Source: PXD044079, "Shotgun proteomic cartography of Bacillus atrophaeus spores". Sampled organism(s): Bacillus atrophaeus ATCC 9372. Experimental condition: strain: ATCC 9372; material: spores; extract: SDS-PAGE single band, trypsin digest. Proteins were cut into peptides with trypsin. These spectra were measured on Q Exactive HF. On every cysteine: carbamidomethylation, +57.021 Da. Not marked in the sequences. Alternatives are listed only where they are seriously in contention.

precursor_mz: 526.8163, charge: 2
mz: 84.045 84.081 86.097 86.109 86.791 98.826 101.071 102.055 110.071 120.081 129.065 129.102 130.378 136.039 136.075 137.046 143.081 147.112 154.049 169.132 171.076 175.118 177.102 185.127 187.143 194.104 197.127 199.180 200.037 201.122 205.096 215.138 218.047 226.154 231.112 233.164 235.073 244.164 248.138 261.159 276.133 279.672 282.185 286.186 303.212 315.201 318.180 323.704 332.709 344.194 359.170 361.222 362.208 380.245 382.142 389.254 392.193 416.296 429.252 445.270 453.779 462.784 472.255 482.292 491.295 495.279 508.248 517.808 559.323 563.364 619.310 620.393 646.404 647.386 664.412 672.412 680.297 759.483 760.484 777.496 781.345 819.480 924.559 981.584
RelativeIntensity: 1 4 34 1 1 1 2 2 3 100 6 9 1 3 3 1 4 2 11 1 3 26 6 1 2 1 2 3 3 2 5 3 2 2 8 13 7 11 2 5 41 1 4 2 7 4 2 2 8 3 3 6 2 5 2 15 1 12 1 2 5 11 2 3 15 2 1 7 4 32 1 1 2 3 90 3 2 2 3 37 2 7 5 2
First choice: AGFLTFLKR
Probability: 0.99
Not ruled out: none
Formula: C51H81N13O11
Monoisotopic mass: 1051.6179 Da
Share of listed intensity explained: 79%
Backbone bonds with an ion: 8 of 8
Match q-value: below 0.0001
Organism: Bacillus atrophaeus
Order taken from the database: none
Peak assignments: 175.118 is y1, 303.212 is y2, 416.296 is y3, 563.364 is y4, 282.185 is y4²⁺, 664.412 is y5, 332.709 is y5²⁺, 777.496 is y6, 389.254 is y6²⁺, 924.559 is y7, 462.784 is y7²⁺, 981.584 is y8, 491.295 is y8²⁺, 129.065 is b2, 276.133 is b3, 286.186 is y2-NH3, 646.404 is y5-H2O, 647.386 is y5-NH3, 323.704 is y5-H2O²⁺, 759.483 is y6-H2O, 380.245 is y6-H2O²⁺, 453.779 is y7-H2O²⁺, 482.292 is y8-H2O²⁺, 472.255 is b5-H2O, 101.071 is a2, 248.138 is a3, 517.808 is precursor-H2O²⁺, 177.102 is internal GF-CO, 187.143 is internal LT-CO, 197.127 is internal LT-H2O, 205.096 is internal GF, 215.138 is internal LT, 233.164 is internal FL-CO, 261.159 is internal FL, 318.180 is internal GFL, 344.194 is internal FLT-H2O, 362.208 is internal FLT, 84.081 is imm. K-NH3, 86.097 is imm. L/I, 120.081 is imm. F